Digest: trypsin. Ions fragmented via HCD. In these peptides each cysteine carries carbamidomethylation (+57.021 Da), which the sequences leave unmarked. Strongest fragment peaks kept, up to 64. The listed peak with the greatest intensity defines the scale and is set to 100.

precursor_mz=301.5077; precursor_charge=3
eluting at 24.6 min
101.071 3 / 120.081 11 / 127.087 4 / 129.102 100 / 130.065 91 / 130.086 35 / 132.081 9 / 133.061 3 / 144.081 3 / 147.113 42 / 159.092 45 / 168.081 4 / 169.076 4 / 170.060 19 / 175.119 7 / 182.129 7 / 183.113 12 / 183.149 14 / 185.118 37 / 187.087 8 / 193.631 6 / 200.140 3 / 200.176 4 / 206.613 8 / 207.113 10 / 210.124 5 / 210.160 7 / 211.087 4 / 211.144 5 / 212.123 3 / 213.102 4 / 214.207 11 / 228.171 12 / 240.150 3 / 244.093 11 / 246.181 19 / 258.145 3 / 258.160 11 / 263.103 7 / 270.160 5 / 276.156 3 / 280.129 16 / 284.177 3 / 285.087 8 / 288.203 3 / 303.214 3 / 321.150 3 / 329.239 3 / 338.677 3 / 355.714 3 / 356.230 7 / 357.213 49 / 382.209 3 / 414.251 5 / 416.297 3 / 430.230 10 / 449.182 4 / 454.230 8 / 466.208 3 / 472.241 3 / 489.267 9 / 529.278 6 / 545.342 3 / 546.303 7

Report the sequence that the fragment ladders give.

A neutral mass of 901.501 Da follows from the precursor at m/z 301.5077 with charge 3+.

The y-ion series, read from the C-terminus, with a start of 19.018 (water plus a proton):
y1 147.113: +128.095 = K
y2 246.181: +99.068 = V
y4 489.267: +243.086 = perhaps D + Q, or E + N, or G + W (order unknown)
Final y -> MH+: 413.24 = a gap of unknown composition

Starting from a proton (1.007), the b series reads from the N-terminus:
b2 228.171: +227.164 = perhaps K + V (order unknown)
b3 414.251: +186.080 = W
b4 529.278: +115.027 = D
Step from the last b ion to MH+ less water: 355.22 = a gap of unknown composition

b 529.278 plus y 246.181 differs from the neutral mass plus two protons by 128.06 = Q

The steps fix <227.164>WDQVK, where a mass stands for residues that they leave open.

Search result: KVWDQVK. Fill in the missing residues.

227.164 = KV (calculated 227.163)
The whole peptide comes to 901.502 Da, against 901.501 measured.

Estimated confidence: high, 95%
Identified fragments: 101.07 -> imm. Q; 129.10 -> y(1)-18; 130.09 -> y(1)-17; 147.11 -> y(1); 159.09 -> imm. W; 200.18 -> a(2); 210.16 -> b(2)-18; 211.14 -> b(2)-17; 228.17 -> b(2); 246.18 -> y(2); 356.23 -> y(3)-18; 357.21 -> y(3)-17; 414.25 -> b(3); 472.24 -> y(4)-17; 489.27 -> y(4); 529.28 -> b(4)